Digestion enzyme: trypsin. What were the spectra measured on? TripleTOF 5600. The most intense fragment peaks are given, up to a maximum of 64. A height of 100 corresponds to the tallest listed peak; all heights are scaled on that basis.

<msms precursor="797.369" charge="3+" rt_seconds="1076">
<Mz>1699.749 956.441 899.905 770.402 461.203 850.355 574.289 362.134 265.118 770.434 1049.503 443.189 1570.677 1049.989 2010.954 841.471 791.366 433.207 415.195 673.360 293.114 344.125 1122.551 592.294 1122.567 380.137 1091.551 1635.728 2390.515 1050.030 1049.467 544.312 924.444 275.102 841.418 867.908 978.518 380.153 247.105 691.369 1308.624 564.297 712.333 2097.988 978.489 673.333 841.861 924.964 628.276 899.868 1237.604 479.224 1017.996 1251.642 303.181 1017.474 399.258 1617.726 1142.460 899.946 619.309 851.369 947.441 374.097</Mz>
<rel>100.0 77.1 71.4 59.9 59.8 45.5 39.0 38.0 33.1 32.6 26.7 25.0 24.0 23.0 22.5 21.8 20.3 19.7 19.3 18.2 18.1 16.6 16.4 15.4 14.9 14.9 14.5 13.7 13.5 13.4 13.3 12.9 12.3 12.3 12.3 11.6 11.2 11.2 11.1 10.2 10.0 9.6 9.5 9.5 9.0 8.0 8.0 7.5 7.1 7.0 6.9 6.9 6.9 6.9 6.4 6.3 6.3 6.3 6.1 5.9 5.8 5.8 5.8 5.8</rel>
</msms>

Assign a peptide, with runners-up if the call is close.
EYSVLVEM[+15.9949]DADGSHAPEQLQR - secure, 99%

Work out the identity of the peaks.
y2+ 303.181, y4+ 544.312, y5+ 673.360, y6+ 770.402, y7+ 841.471, y8+ 978.518, y10+ 1122.567, y11+ 1237.604, y11++ 619.309, y12+ 1308.624, y13++ 712.333, y14+ 1570.677, y15+ 1699.749, y15++ 850.355, y16++ 899.905, y17++ 956.441, y18+ 2010.954, y19+ 2097.988, y19++ 1049.503, b2+ 293.114, b3+ 380.153, b4+ 479.224, b5+ 592.294, b6+ 691.369, y15-CH4SO+ 1635.728, y15-NH3++ 841.861, y16-CH4SO++ 867.908, y17-CH4SO++ 924.444, y17-H2O++ 947.441, y20-NH3++ 1122.551, b2-H2O+ 275.102, b3-H2O+ 362.134, b4-H2O+ 461.203, b5-H2O+ 574.289, a2+ 265.118, a5+ 564.297, p-H2O+++ 791.366, int. SVLV 399.258, y19++ 13C 1049.989

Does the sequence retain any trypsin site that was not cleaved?
It has none.